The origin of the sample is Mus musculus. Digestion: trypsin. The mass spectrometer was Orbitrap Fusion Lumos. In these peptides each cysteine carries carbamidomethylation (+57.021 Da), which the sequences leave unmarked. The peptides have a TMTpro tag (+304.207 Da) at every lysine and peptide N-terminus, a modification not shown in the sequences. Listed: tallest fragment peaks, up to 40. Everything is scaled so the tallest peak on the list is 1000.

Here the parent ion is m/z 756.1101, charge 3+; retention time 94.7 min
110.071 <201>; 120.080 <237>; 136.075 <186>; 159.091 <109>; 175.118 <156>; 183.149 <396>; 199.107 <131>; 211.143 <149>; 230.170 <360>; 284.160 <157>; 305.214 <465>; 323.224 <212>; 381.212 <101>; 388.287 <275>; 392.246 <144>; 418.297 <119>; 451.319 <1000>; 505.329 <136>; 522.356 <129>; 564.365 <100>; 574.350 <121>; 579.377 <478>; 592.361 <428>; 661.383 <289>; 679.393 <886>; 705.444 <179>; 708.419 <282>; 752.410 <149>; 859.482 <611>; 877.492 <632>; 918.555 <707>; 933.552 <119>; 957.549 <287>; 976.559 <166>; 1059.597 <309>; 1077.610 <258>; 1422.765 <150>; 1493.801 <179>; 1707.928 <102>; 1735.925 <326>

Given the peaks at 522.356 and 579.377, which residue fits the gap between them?
Between the peaks lies a gap of 57.021, matching glycine (G), for which the residue mass is 57.021.

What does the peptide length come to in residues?
Residue count: 17.

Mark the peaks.
451.319 is y1; 679.393 is b4; 918.555 is y6; 877.492 is b6; 859.482 is b6-H2O; 579.377 is y3; 305.214 is cleaved tag; 592.361 is b3; 183.149 is int PL-CO; 1059.597 is b8-H2O; 661.383 is b4-H2O; 708.419 is y4; 1077.610 is b8; 976.559 is b7; 211.143 is int PL; 392.246 is b1; 505.329 is b2; 199.107 is int PT; 522.356 is y2; 574.350 is b3-H2O; 564.365 is a3

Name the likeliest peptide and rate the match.
SLSSPTVTLSAPLEGAK (near certain, 99%)

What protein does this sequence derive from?
E3 ubiquitin-protein ligase NEDD4-like (Nedd4l, Q8CFI0), residues 475 to 491.